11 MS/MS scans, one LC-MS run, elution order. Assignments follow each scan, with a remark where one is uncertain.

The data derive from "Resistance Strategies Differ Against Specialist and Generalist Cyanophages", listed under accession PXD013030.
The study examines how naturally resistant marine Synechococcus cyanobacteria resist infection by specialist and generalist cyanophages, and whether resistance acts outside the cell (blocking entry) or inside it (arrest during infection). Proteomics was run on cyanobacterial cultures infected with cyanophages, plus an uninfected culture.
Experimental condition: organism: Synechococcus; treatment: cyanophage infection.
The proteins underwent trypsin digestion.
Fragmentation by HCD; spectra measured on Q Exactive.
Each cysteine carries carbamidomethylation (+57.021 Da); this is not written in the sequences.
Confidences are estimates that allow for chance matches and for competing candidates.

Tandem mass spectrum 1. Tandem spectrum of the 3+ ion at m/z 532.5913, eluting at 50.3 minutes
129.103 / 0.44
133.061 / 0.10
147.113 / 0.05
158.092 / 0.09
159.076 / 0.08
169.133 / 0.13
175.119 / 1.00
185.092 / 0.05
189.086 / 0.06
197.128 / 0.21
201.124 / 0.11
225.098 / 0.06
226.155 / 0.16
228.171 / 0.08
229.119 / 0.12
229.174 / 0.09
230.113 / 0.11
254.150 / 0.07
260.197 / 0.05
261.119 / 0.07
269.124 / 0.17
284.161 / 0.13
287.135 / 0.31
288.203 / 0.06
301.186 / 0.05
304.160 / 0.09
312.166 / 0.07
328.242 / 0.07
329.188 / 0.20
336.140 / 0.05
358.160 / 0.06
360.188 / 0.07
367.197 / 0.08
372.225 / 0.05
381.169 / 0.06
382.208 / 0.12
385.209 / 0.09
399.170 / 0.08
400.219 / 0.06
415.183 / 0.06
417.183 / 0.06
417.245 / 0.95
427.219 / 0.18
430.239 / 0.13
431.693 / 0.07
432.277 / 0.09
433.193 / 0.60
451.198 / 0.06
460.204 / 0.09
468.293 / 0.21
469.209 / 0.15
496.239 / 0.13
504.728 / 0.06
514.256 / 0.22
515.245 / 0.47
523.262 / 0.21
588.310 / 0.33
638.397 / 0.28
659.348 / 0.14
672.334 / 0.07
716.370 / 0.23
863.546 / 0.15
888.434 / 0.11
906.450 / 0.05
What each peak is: 175.119 -> y1 +R, 329.188 -> y3 +PG, 430.239 -> y4 +T, 588.310 -> y6 +GT, 659.348 -> y7 +A, 716.370 -> y8 +G, 672.334 -> y14^2, 469.209 -> b9^2, 504.728 -> b10^2 +A, 158.092 -> y1-NH3, 312.166 -> y3-NH3, 514.256 -> y5-NH3, 381.169 -> b7-H2O^2, 431.693 -> b8-H2O^2, 460.204 -> b9-H2O^2, 225.098 -> a2, 230.113 -> internal TGA, 287.135 -> internal TGAG
Candidate: N[Deamidated]HREPGSTGAGTTPGR
Assignment confidence: high
Elemental formula: C63H102N24O25
Matched intensity: 33%

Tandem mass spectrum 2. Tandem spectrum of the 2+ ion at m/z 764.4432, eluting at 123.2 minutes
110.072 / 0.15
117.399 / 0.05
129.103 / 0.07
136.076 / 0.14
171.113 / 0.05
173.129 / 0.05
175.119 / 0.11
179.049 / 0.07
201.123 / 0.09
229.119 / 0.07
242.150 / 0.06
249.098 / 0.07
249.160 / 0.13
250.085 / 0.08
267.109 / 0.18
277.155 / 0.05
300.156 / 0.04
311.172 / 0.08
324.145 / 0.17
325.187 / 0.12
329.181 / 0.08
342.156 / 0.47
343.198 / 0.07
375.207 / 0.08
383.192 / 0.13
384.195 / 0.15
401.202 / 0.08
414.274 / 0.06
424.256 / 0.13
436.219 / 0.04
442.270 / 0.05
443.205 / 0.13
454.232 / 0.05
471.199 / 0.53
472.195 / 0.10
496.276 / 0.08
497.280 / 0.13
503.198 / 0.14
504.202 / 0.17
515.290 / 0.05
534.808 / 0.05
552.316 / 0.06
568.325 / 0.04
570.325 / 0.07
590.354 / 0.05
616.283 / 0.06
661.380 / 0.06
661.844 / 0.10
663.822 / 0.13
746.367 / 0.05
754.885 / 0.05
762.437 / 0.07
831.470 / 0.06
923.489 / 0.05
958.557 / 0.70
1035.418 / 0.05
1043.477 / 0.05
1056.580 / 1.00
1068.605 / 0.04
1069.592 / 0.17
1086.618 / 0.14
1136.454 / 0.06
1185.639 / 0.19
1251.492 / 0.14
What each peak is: 590.354 -> y6, 762.437 -> y8 +TA, 958.557 -> y10 +PV, 1086.618 -> y11 +Q, 171.113 -> b2 +LG, 242.150 -> b3 +A, 343.198 -> b4 +T, 442.270 -> b5 +V, 570.325 -> b6 +Q, 129.103 -> y1-H2O, 414.274 -> y4-H2O, 1068.605 -> y11-H2O, 1069.592 -> y11-NH3, 534.808 -> y11-H2O^2, 325.187 -> b4-H2O, 424.256 -> b5-H2O, 552.316 -> b6-H2O, 311.172 -> internal TVQ-H2O, 329.181 -> internal TVQ
Candidate: LGATVQPVTAGTATLK
Assignment confidence: very high
Elemental formula: C67H118N18O22
Matched intensity: 27%

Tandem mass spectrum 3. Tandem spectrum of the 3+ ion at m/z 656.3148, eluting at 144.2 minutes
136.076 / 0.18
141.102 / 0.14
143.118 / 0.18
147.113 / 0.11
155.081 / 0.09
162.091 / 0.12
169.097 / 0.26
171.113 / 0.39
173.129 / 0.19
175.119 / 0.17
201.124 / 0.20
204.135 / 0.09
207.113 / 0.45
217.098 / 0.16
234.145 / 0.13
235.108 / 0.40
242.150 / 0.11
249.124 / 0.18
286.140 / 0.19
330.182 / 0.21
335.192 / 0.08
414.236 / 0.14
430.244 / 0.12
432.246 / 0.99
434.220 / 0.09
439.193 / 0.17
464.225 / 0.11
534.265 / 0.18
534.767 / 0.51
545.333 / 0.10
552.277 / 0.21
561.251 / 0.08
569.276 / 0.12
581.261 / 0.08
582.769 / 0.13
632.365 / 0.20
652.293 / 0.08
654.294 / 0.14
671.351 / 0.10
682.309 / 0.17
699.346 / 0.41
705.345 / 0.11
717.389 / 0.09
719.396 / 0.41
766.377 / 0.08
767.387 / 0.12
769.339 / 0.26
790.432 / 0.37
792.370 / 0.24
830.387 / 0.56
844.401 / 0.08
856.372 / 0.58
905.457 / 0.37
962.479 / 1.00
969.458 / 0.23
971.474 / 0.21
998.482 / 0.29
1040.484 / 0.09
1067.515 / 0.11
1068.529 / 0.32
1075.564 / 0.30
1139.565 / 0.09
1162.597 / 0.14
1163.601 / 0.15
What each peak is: -
Candidate: unidentified

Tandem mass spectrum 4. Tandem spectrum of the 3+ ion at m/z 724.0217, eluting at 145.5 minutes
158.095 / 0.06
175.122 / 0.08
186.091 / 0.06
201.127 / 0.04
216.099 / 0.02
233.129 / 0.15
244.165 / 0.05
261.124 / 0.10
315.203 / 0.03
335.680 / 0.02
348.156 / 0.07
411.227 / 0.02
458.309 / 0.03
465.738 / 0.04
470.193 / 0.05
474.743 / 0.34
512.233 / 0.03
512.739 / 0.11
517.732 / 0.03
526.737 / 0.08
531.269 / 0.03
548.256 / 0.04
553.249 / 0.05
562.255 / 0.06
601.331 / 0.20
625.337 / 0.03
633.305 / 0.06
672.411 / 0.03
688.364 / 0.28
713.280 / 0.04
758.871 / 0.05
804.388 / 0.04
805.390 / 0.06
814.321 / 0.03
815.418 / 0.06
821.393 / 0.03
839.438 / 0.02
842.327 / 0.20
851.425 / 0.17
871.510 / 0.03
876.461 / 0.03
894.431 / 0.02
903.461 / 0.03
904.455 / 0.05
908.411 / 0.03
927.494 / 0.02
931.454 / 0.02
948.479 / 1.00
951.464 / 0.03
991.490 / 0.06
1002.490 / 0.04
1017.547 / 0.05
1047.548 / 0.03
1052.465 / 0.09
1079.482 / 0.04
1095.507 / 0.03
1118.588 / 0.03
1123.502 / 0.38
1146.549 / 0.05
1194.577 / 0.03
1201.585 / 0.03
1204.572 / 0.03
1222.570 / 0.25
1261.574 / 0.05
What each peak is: 175.122 -> y1 +R, 458.309 -> y4 +LAV, 672.411 -> y6 +DV, 876.461 -> y8 +GM[Oxidation], 991.490 -> y9 +D, 804.388 -> y15^2, 821.393 -> b9, 1079.482 -> b11 +EE, 158.095 -> y1-NH3, 927.494 -> y9-CH4SO, 1201.585 -> y11-H2O
Candidate: KAASFGMAGEEVDGM[Oxidation]DVLAVR selected as M+1
Assignment confidence: moderate

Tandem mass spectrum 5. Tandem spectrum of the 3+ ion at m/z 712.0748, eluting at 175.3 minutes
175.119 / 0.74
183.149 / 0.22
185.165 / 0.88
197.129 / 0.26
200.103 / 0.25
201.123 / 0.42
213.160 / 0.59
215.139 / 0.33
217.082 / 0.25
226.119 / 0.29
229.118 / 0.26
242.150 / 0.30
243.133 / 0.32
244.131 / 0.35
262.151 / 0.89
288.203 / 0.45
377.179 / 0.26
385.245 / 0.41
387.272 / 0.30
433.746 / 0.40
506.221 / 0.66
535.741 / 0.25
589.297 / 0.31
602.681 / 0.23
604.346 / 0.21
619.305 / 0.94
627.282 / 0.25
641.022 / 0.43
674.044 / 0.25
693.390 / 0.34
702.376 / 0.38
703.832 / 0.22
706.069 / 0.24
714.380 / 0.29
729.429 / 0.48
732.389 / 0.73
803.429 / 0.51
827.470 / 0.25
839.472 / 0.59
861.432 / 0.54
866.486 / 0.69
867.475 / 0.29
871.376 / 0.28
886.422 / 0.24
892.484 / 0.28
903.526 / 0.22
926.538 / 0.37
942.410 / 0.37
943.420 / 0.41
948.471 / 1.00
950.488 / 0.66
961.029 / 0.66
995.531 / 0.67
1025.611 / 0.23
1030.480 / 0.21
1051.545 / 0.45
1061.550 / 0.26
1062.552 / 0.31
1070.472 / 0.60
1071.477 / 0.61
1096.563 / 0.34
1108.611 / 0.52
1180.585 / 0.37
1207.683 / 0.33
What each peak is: 175.119 -> y1 +R, 288.203 -> y2 +I, 387.272 -> y3 +V, 729.429 -> y6 +NLD, 866.486 -> y7 +H, 433.746 -> y7^2, 995.531 -> y8 +E, 1108.611 -> y9 +I, 1207.683 -> y10 +V, 604.346 -> y10^2, 839.472 -> y15^2, 903.526 -> y16^2 +K, 602.681 -> y16^3, 961.029 -> y17^2 +D, 641.022 -> y17^3, 674.044 -> y18^3 +V, 213.160 -> b2 +LV, 714.380 -> b7, 827.470 -> b8 +I, 926.538 -> b9 +V, 1025.611 -> b10 +V, 185.165 -> a2, 706.069 -> prec-NH3^3
Candidate: LVDKGNSIVVIEHNLDVIR selected as M+1
Assignment confidence: very high
Elemental formula: C94H161N27O29
Matched intensity: 38%

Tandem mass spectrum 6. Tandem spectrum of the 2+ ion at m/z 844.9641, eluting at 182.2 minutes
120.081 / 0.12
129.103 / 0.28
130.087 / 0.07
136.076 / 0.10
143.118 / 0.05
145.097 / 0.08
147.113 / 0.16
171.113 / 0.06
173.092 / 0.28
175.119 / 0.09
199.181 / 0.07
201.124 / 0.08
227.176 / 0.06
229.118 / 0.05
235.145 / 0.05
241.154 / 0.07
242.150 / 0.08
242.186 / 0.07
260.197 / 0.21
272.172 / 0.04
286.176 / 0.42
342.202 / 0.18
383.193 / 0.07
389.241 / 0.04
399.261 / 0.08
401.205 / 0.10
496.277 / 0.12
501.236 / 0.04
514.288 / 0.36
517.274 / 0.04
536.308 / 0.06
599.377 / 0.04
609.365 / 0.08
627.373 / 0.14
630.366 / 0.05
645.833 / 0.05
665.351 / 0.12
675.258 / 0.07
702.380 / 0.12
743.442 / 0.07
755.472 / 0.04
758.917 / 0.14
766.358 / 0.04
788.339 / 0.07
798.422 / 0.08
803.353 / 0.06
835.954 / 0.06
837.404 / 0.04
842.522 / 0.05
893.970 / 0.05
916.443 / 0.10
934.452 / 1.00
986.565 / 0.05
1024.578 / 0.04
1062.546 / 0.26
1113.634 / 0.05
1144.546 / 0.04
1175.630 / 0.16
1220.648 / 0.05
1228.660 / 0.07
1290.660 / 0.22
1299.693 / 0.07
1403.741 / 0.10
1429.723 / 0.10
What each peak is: 147.113 -> y1 +K, 260.197 -> y2 +I, 389.241 -> y3 +E, 536.308 -> y4 +F, 665.351 -> y5 +E, 837.404 -> y7 +GD, 934.452 -> y8 +P, 1062.546 -> y9 +K, 1175.630 -> y10 +L, 1290.660 -> y11 +D, 645.833 -> y11^2, 1403.741 -> y12 +L, 702.380 -> y12^2, 758.917 -> y13^2 +L, 173.092 -> b2 +TA, 286.176 -> b3 +L, 399.261 -> b4 +L, 514.288 -> b5 +D, 627.373 -> b6 +L, 755.472 -> b7 +K, 1024.578 -> b10 +PGD, 1429.723 -> b13 +EFE, 129.103 -> y1-H2O, 130.087 -> y1-NH3, 242.186 -> y2-H2O, 916.443 -> y8-H2O, 496.277 -> b5-H2O, 609.365 -> b6-H2O, 145.097 -> a2, 599.377 -> a6, 835.954 -> prec-H2O^2, 199.181 -> internal LL-CO, 201.124 -> internal LD-CO, 227.176 -> internal LL, 229.118 -> internal LD, 342.202 -> internal LLD, 675.258 -> internal PGDEFE, 120.081 -> imm(F)
Candidate: TALLDLKPGDEFEIK
Assignment confidence: very high
Elemental formula: C77H125N17O25
Matched intensity: 78%

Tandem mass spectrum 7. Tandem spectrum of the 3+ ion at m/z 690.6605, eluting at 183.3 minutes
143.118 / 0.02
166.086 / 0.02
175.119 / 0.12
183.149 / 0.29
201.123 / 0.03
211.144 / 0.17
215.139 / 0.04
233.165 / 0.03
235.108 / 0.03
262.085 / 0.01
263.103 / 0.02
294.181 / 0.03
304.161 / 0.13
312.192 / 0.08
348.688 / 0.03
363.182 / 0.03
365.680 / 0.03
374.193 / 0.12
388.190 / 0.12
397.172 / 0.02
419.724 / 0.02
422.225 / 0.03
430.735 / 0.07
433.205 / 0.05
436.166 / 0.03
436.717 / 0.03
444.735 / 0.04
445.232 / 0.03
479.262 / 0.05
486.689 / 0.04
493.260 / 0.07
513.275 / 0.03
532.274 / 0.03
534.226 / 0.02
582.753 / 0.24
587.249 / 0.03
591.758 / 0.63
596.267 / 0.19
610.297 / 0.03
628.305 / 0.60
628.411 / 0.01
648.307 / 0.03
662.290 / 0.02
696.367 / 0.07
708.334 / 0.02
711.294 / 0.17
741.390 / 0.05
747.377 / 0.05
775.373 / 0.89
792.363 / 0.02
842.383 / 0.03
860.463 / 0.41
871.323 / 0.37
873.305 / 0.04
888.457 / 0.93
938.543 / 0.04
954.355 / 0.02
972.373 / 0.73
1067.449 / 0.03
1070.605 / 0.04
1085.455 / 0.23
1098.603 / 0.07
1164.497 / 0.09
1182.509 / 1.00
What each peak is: 175.119 -> y1 +R, 304.161 -> y2 +E, 433.205 -> y3 +E, 596.267 -> y4 +Y, 711.294 -> y5 +D, 871.323 -> y6 +C, 436.166 -> y6^2, 972.373 -> y7 +T, 486.689 -> y7^2, 1085.455 -> y8 +L, 1182.509 -> y9 +P, 591.758 -> y9^2, 513.275 -> b5, 628.305 -> b6 +D, 775.373 -> b7 +F, 388.190 -> b7^2, 888.457 -> b8 +L, 444.735 -> b8^2, 493.260 -> b9^2 +P, 1098.603 -> b10 +L, 954.355 -> y7-H2O, 1067.449 -> y8-H2O, 534.226 -> y8-H2O^2, 1164.497 -> y9-H2O, 582.753 -> y9-H2O^2, 610.297 -> b6-H2O, 747.377 -> a7, 860.463 -> a8, 1070.605 -> a10, 183.149 -> internal LP-CO, 211.144 -> internal LP, 215.139 -> internal LT, 235.108 -> internal DF-CO, 262.085 -> internal TC, 263.103 -> internal DF, 294.181 -> internal PLT-H2O, 312.192 -> internal PLT, 587.249 -> internal PLTCD
Candidate: GREGIDFLPLTCDYEER
Assignment confidence: very high
Elemental formula: C89H136N24O31S
Matched intensity: 90%

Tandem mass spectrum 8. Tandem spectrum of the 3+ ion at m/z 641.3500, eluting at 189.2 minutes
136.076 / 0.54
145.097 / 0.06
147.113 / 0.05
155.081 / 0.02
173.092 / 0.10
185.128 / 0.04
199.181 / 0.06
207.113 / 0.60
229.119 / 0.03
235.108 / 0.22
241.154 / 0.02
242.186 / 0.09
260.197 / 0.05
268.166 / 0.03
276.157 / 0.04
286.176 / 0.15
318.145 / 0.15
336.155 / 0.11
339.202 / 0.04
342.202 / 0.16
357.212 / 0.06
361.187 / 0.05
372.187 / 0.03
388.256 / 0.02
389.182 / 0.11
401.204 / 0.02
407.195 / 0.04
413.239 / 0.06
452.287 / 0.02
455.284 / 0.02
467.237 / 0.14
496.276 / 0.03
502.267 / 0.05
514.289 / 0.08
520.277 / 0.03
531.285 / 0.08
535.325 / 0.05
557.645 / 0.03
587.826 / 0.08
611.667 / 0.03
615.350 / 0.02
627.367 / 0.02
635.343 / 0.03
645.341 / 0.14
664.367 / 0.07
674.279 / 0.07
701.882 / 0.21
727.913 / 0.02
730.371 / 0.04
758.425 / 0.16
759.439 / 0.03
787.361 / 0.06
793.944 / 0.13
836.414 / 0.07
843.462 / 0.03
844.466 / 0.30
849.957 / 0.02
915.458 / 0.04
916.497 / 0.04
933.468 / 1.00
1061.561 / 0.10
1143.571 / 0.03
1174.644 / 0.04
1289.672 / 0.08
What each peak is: 147.113 -> y1 +K, 260.197 -> y2 +I, 664.367 -> y5 +NFE[Methyl], 836.414 -> y7 +GD, 933.468 -> y8 +P, 467.237 -> y8^2, 1061.561 -> y9 +K, 531.285 -> y9^2, 1174.644 -> y10 +L, 587.826 -> y10^2, 1289.672 -> y11 +D, 645.341 -> y11^2, 701.882 -> y12^2 +L, 758.425 -> y13^2 +L, 793.944 -> y14^2 +A, 844.466 -> y15^2 +T, 235.108 -> b2 +AY, 336.155 -> b3 +T, 407.195 -> b4 +A, 520.277 -> b5 +L, 242.186 -> y2-H2O, 915.458 -> y8-H2O, 318.145 -> b3-H2O, 389.182 -> b4-H2O, 502.267 -> b5-H2O, 615.350 -> b6-H2O, 730.371 -> b7-H2O, 843.462 -> b8-H2O, 207.113 -> a2, 635.343 -> prec-H2O^3, 145.097 -> internal TA-CO, 155.081 -> internal PG, 173.092 -> internal TA, 185.128 -> internal AL, 229.119 -> internal LD, 268.166 -> internal TAL-H2O, 286.176 -> internal TAL, 342.202 -> internal LLD, 357.212 -> internal DLK, 413.239 -> internal ALLD, 455.284 -> internal LLDL, 674.279 -> internal PGDNFE[Methyl], 136.076 -> imm(Y)
Candidate: AYTALLDLKPGDNFE[Methyl]IK
Assignment confidence: moderate

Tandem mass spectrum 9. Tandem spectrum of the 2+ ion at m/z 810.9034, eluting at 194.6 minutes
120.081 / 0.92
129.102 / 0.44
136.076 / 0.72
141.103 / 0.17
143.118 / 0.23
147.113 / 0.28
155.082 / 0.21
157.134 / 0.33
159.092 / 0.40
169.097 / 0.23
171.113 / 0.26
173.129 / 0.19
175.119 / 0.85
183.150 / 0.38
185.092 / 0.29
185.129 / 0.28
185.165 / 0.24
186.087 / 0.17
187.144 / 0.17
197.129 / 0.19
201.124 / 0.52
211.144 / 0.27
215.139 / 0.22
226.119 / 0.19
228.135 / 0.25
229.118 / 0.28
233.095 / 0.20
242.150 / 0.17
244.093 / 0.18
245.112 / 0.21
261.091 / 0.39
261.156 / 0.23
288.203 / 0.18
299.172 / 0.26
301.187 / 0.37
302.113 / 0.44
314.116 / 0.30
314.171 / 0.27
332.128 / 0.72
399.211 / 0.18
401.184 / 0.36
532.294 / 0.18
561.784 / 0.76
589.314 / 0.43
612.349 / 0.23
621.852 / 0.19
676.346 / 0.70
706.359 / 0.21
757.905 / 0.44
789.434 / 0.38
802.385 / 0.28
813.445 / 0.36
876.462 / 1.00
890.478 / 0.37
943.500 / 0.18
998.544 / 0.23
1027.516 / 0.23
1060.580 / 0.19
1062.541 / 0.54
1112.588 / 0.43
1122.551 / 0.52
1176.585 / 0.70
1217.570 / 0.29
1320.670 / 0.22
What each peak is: 175.119 -> y1 +R, 288.203 -> y2 +L, 532.294 -> y4 +PM[Oxidation], 589.314 -> y5 +G, 676.346 -> y6 +S, 789.434 -> y7 +L, 876.462 -> y8 +S, 1062.541 -> y9 +W, 1176.585 -> y10 +N, 612.349 -> y6-CH4SO, 998.544 -> y9-CH4SO, 1112.588 -> y10-CH4SO, 299.172 -> internal ALN, 314.171 -> internal EAL, 159.092 -> imm(W)
Candidate: EEALNWSLSGPM[Oxidation]LR selected as M+2
Assignment confidence: high
Also possible: EEALNWSLSGP[Oxidation]MLR selected as M+2 - very low
The site of the modification is ambiguous.
Elemental formula: C70H111N19O23S
Matched intensity: 30%

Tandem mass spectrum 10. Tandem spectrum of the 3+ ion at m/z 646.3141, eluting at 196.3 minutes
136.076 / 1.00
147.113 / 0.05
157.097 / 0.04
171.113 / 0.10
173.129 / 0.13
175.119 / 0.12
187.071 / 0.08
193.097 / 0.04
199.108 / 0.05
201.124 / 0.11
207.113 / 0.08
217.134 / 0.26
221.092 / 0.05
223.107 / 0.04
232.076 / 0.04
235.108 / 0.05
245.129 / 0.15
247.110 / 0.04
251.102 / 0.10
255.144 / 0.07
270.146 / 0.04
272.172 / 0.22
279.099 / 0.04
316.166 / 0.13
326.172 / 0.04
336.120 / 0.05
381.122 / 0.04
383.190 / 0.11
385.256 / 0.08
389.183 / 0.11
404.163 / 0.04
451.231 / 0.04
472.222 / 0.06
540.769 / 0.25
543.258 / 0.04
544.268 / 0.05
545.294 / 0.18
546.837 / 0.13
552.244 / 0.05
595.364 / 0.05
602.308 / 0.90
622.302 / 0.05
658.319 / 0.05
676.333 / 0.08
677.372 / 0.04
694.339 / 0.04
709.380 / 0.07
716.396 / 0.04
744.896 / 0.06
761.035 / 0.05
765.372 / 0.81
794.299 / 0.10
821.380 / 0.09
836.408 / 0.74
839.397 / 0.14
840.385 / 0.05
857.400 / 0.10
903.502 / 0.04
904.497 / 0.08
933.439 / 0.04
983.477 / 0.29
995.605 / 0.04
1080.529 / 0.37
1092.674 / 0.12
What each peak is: -
Candidate: not identified

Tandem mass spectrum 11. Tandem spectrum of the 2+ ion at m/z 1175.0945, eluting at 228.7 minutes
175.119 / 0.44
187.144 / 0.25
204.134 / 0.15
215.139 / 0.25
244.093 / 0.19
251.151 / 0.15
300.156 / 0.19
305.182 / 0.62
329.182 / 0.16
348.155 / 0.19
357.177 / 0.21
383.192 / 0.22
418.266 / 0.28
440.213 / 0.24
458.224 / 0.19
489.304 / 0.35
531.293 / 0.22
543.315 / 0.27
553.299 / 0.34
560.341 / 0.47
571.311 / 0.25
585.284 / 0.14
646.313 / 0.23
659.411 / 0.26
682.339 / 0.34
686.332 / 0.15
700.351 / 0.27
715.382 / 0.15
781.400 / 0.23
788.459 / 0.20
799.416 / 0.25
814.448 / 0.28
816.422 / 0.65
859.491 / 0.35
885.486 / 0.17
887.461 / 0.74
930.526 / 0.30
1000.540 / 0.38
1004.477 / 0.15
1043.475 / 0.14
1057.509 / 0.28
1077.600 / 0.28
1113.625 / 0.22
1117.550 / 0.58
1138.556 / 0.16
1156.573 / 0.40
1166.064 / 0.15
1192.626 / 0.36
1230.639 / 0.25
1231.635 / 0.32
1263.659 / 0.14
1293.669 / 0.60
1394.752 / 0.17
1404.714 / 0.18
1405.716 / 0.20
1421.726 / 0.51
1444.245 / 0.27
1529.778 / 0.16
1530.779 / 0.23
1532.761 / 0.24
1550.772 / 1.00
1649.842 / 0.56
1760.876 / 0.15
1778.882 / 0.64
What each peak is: 175.119 -> y1 +R, 1529.778 -> y14, 348.155 -> b3 +FEA, 1004.477 -> b9, 1117.550 -> b10 +I, 1230.639 -> b11 +L, 1231.635 -> b11 M+1, 1530.779 -> y14 M+1
Candidate: FEAIDQ[Deamidated]IDAILPLCDGVMVAR selected as M+2
Assignment confidence: low
Also possible: FEAIDQIDAILPLCDGVMVAR selected as M+3 - very low
The extra dalton could be deamidation or an isotope peak.